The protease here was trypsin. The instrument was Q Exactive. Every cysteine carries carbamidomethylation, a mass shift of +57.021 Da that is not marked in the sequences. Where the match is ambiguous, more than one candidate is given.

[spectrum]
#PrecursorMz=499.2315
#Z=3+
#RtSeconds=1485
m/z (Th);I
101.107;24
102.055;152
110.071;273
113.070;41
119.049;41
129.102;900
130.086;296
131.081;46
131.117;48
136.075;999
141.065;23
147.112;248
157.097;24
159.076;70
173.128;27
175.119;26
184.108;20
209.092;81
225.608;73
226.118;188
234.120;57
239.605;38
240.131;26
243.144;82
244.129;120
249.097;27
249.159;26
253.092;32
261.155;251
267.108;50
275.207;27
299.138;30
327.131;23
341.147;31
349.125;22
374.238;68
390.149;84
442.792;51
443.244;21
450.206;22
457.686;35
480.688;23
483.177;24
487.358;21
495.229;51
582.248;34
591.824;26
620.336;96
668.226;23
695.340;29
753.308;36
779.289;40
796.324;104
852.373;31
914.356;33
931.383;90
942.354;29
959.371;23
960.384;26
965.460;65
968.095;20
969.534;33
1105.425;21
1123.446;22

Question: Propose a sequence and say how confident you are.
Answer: KNDHEGDYYINK
Confidence: 99%
Other contenders: n/a

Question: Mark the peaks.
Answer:
101.11  a(1)
102.06  imm. E
110.07  imm. H
113.07  b(2)-18^2
129.10  y(1)-18
130.09  y(1)-17
131.08  y(2)^2
136.08  imm. Y
147.11  y(1)
226.12  b(2)-17
239.61  b(4)-17^2
243.14  b(2)
244.13  y(2)-17
249.10  internal HE-18
253.09  internal DH
261.16  y(2)
267.11  internal HE
299.14  internal YY-28
327.13  internal YY
341.15  b(6)^2
374.24  y(3)
390.15  b(7)-17^2
495.23  b(4)
779.29  b(7)-17
796.32  b(7)
931.38  a(8)
942.35  b(8)-17
959.37  b(8)
1105.43  b(9)-17

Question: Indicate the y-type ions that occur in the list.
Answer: y1, y2 and y3.